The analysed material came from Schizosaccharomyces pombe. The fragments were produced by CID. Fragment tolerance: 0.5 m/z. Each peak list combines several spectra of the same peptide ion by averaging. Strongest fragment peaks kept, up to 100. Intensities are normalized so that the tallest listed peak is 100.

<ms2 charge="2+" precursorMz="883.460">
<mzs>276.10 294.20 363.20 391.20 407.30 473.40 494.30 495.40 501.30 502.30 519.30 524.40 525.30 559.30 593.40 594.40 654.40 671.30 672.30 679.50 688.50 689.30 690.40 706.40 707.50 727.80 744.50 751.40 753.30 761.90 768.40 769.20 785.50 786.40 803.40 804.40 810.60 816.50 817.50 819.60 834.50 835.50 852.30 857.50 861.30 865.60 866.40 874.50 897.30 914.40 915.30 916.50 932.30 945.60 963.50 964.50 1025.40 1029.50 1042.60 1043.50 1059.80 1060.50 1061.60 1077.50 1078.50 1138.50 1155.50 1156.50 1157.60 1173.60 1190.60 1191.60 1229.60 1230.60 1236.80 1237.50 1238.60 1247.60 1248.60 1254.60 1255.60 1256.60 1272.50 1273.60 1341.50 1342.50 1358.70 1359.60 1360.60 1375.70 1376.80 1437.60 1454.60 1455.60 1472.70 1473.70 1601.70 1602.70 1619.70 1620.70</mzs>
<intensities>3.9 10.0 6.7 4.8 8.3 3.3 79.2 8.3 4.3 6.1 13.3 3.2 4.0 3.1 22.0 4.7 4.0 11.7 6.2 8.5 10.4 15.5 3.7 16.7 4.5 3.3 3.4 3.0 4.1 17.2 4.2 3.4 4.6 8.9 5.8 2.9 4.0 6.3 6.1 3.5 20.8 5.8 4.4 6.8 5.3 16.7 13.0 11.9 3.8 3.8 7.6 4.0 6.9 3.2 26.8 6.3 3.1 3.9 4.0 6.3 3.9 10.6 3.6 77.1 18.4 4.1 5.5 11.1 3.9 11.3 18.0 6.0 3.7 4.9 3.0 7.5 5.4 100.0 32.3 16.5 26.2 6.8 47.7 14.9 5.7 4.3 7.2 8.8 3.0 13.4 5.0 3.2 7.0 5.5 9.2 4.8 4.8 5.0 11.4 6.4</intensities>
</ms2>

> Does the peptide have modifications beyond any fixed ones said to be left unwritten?
None.

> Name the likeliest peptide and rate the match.
AGDFQGLNEQLVSLFK, 99%

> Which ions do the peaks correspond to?
y2-H2O+ = 276.10, y2+ = 294.20, a4+ = 363.20, b4+ = 391.20, y3+ = 407.30, y4+ = 494.30, y4+ isotope = 495.40, b5-H2O+ = 501.30, b5+ = 519.30, b6-NH3+ = 559.30, y5+ = 593.40, y5+ isotope = 594.40, b7-H2O+ = 671.30, y12-H2O++ = 679.50, y12++ = 688.50, b7+ = 689.30, b7+ isotope = 690.40, y6+ = 706.40, y6+ isotope = 707.50, y13++ = 761.90, b8+ = 803.40, b8+ isotope = 804.40, y7-H2O+ = 816.50, y7+ = 834.50, y7+ isotope = 835.50, p-H2O++ = 874.50, b9-H2O+ = 914.40, b9-NH3+ = 915.30, b9+ = 932.30, y8+ = 963.50, y8+ isotope = 964.50, b10+ or y9-NH3+ = 1060.50, y9+ = 1077.50, y9+ isotope = 1078.50, b11-H2O+ = 1155.50, b11-NH3+ = 1156.50, b11-NH3+ isotope = 1157.60, b11+ or y10-NH3+ = 1173.60, y10+ = 1190.60, y10+ isotope = 1191.60, y11-H2O+ = 1229.60, y11-NH3+ = 1230.60, y11+ = 1247.60, y11+ isotope = 1248.60, b12-H2O+ = 1254.60, b12-NH3+ = 1255.60, b12-NH3+ isotope = 1256.60, b12+ = 1272.50, b12+ isotope = 1273.60, b13-H2O+ = 1341.50, y12-NH3+ = 1358.70, b13+ = 1359.60, b13+ isotope = 1360.60, y12+ = 1375.70, y12+ isotope = 1376.80, b14-H2O+ = 1454.60, b14+ = 1472.70, b14+ isotope = 1473.70, b15-H2O+ = 1601.70, b15+ = 1619.70

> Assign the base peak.
What appears at m/z 1247.60 is y11+, namely the last 11 residues (GLNEQLVSLFK), charge 1+.

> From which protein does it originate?
26S proteasome regulatory subunit rpn501 (rpn501, P0CU17), residues 65 to 80; it is shared, with other genes numbering 1.

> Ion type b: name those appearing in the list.
b4, b5, b7, b8, b9, b12, b13, b14 and b15.

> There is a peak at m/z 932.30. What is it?
The peak at m/z 932.30 belongs to b9+, i.e. the first 9 residues (AGDFQGLNE), charge 1+.